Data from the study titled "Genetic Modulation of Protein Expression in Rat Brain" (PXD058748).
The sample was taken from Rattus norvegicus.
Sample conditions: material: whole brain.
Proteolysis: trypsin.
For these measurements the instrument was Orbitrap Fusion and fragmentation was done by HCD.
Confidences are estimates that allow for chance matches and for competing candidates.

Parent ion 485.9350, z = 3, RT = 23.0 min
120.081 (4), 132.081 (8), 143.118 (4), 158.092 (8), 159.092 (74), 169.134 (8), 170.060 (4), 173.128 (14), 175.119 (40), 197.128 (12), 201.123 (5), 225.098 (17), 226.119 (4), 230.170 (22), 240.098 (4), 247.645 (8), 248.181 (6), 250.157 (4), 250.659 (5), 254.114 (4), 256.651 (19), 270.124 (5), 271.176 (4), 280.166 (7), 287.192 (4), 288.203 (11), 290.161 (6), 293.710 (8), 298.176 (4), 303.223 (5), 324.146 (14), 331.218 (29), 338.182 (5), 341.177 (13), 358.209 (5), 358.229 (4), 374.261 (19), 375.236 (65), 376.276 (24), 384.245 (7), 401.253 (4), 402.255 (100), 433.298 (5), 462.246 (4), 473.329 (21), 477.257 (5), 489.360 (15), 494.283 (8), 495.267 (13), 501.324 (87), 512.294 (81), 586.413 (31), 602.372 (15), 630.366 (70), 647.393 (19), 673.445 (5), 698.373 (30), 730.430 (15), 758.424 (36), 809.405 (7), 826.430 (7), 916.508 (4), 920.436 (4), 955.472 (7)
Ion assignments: 158.092 -> y1-NH3 | 159.092 -> imm W | 173.128 -> int(SL-CO) | 175.119 -> y1 | 201.123 -> int(SL) | 225.098 -> int(HS) | 230.170 -> cleaved tag | 247.645 -> y4-H2O 2+ | 256.651 -> y4 2+ | 271.176 -> y2-NH3 | 288.203 -> y2 | 303.223 -> a1 | 324.146 -> int(WH) | 331.218 -> b1 | 338.182 -> int(HSL) | 341.177 -> y5-NH3 2+ | 358.209 -> y3-NH3 | 374.261 -> a2 | 375.236 -> y3 | 384.245 -> b2-H2O | 402.255 -> b2 | 473.329 -> a3 | 494.283 -> y4-H2O | 495.267 -> y4-NH3 | 501.324 -> b3 | 512.294 -> y4 | 602.372 -> a4 | 630.366 -> b4 | 698.373 -> y5 | 730.430 -> a5 | 758.424 -> b5 | 809.405 -> y6-NH3 | 826.430 -> y6 | 955.472 -> y7
Best candidate: (+229.16)-TAVEQWHSLR - high, 99%
Modified residues: a TMT 6/10/11-plex tag on the N-terminus | Theoretical neutral mass: 1454.7833 Da | Precursor error: -0.1 ppm | Matched intensity: 80% | Bonds covered: 9 of 9 | Protein match: Synaptotagmin-17 (Syt17, Q62807) | Protein's organism: Rattus norvegicus | Order not fixed by the main ion series: none